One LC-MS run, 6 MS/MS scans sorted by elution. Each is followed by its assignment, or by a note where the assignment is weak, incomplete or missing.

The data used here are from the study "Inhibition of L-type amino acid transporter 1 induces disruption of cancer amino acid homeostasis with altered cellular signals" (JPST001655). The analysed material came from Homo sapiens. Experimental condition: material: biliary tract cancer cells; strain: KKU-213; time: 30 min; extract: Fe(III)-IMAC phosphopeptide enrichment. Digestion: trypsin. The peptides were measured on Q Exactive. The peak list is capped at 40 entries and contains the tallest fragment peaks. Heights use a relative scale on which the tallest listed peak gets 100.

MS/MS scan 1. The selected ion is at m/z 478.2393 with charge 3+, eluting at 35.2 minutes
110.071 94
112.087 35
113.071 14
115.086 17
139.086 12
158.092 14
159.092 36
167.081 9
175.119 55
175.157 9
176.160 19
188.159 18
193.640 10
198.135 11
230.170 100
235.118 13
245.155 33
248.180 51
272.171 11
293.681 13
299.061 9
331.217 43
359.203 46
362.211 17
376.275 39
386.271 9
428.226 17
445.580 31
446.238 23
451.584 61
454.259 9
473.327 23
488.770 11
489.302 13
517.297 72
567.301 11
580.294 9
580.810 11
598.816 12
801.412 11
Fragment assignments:
175.119 → y1+
359.203 → y3+
331.217 → b1+
517.297 → b2+
454.259 → b5++
158.092 → y1-NH3+
428.226 → y4-H3PO4+
488.770 → b6-H3PO4++
580.810 → b8-H3PO4++
489.302 → a2+
445.580 → precursor-H3PO4+++
235.118 → int(PH)
110.071 → immonium H
112.087 → immonium R-NH3
159.092 → immonium W
230.170 → intact tag
Proposed peptide: (tmt)-TWPHRS(ph)PSR
Probability: 98%
Other candidates: none close

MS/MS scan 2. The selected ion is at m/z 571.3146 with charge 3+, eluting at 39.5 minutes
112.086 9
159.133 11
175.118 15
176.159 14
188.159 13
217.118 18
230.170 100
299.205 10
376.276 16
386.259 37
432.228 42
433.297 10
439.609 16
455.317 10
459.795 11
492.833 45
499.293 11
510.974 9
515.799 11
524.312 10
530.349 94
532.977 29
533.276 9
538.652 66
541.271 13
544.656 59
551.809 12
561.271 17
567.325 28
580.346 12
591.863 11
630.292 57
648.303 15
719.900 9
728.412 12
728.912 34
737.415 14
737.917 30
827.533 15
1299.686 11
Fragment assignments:
376.276 → y1+
433.297 → y2+
530.349 → y3+
492.833 → y5++
432.228 → b2+
561.271 → b3+
567.325 → y6-H2O++
591.863 → y7-H3PO4++
630.292 → b4-H3PO4+
533.276 → a3+
538.652 → precursor-H3PO4+++
455.317 → int(PK(tmt))
230.170 → intact tag
Proposed peptide: (tmt)-SDES(ph)PK(tmt)PGK(tmt)
Probability: 99%
Other candidates: none close

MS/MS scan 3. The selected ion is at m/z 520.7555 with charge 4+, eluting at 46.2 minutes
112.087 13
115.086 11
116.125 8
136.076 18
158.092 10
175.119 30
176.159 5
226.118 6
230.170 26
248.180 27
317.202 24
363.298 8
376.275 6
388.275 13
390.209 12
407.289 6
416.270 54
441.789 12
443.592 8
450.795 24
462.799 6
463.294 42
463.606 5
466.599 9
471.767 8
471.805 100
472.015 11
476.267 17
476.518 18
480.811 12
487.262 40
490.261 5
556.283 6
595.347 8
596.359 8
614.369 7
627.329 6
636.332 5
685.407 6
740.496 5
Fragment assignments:
175.119 → y1+
390.209 → y4+
487.262 → y5+
317.202 → b1+
416.270 → b2+
614.369 → b4+
685.407 → b5+
158.092 → y1-NH3+
556.283 → y6-H3PO4+
596.359 → b4-H2O+
388.275 → a2+
226.118 → int(PGA)
112.087 → immonium R-NH3
136.076 → immonium Y
230.170 → intact tag
Proposed peptide: (tmt)-SVPTAY(ph)RVSRS(ph)PGASR
Probability: 50%
Other candidates: (tmt)-SVPTAYRVS(ph)RS(ph)PGASR (confidence 40%)
These differ only in where the modification sits.

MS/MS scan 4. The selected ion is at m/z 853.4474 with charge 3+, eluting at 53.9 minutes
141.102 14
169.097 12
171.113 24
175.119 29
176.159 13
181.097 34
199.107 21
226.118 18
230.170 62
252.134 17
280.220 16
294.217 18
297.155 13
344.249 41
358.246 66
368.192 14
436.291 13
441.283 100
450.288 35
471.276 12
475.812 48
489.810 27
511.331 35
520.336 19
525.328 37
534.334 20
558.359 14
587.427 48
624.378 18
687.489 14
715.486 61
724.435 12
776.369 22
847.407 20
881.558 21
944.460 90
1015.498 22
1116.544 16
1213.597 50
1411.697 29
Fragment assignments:
175.119 → y1+
776.369 → y7+
847.407 → y8+
944.460 → y9+
1015.498 → y10+
1116.544 → y11+
1213.597 → y12+
1411.697 → y14+
587.427 → b1+
294.217 → b1++
715.486 → b2+
358.246 → b2++
881.558 → b4-H3PO4+
441.283 → b4-H3PO4++
489.810 → b5-H3PO4++
525.328 → b6-H3PO4++
624.378 → b8-H3PO4++
687.489 → a2+
141.102 → int(PA-CO)
169.097 → int(PA)
171.113 → int(PT-CO)
181.097 → int(PT-H2O)
199.107 → int(PT)
226.118 → int(QP)
297.155 → int(APAG)
368.192 → int(PAGAA)
230.170 → intact tag
Proposed peptide: (tmt)-K(tmt)QPS(ph)PAPTPTAPAGAAC(cam)LER
Probability: 99%
Other candidates: none close

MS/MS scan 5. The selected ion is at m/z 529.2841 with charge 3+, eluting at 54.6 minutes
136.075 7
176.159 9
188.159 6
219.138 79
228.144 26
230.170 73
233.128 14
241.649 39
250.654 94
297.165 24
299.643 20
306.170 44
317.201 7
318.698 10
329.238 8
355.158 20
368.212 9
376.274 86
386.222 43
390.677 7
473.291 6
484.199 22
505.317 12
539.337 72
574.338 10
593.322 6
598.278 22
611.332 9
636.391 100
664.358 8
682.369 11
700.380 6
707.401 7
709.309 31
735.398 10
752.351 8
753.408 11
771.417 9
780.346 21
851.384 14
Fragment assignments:
376.274 → y1+
539.337 → y2+
636.391 → y3+
318.698 → y3++
317.201 → b1+
484.199 → b2+
709.309 → b4+
780.346 → b5+
851.384 → b6+
386.222 → b2-H3PO4+
611.332 → b4-H3PO4+
682.369 → b5-H3PO4+
753.408 → b6-H3PO4+
752.351 → a5+
136.075 → immonium Y
230.170 → intact tag
Proposed peptide: (tmt)-SS(ph)PQAAVPYK(tmt)
Probability: 98%
Other candidates: none close

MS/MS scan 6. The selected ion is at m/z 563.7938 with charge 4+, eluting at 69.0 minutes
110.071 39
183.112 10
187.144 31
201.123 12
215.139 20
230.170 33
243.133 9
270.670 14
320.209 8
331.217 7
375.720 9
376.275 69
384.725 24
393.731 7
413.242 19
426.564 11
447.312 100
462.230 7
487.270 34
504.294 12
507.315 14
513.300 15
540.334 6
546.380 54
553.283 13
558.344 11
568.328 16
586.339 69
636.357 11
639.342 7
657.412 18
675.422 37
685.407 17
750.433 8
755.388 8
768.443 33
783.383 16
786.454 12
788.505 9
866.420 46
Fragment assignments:
376.275 → y1+
507.315 → y2+
636.357 → y3+
462.230 → b6++
320.209 → b4-H3PO4++
413.242 → b6-H3PO4++
513.300 → b8-H3PO4++
553.283 → b8-H2O++
639.342 → b10-H3PO4++
110.071 → immonium H
230.170 → intact tag
Proposed peptide: (tmt)-LRGT(ph)ADVTHDLQEMK(tmt)
Probability: 99%
Other candidates: none close